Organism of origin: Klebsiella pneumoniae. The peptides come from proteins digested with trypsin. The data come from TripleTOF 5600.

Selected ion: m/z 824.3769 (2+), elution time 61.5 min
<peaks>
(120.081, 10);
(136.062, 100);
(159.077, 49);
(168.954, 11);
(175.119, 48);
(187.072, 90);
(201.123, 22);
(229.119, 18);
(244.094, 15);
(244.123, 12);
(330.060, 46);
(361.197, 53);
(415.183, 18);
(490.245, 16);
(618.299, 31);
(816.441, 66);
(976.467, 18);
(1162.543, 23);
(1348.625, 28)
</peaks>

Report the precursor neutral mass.
1646.739 Da, where the mass equals 2 times (m/z − 1.00728).

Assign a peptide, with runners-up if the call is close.
* DALDAGEC(+57.02)VVQEWR [0.99]

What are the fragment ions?
* 159.077 = a2
* 175.119 = y1
* 187.072 = b2
* 201.123 = int. LD-CO
* 229.119 = int. LD
* 244.094 = int. DAG
* 361.197 = y2
* 415.183 = b4
* 490.245 = y3
* 618.299 = y4
* 816.441 = y6
* 976.467 = y7
* 1162.543 = y9

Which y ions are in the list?
y1, y2, y3, y4, y6, y7 and y9.